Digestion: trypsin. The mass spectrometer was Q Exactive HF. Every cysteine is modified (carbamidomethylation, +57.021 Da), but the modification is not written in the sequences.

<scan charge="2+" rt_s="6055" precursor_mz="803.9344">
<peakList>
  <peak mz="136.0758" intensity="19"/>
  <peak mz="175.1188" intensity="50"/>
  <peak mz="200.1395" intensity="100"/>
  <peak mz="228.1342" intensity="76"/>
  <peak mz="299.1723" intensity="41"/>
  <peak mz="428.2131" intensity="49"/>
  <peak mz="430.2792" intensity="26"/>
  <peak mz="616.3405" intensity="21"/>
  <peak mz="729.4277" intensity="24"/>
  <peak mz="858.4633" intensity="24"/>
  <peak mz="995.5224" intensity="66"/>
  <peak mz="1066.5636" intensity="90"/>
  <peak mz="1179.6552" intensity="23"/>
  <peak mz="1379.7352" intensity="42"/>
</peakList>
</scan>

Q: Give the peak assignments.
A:
175.12 → y1 +R
430.28 → y4 +LAA
616.34 → y6 +AD
729.43 → y7 +I
858.46 → y8 +E
995.52 → y9 +H
1066.56 → y10 +A
1179.66 → y11 +I
1379.74 → y13 +AE
228.13 → b2 +NI
299.17 → b3 +A
428.21 → b4 +E
200.14 → a2

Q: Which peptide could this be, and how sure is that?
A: NIAEIAHEIADLAAR
Confidence: 0.99

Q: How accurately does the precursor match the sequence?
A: That is an error of +4.2 ppm, since the calculated m/z is 803.9310.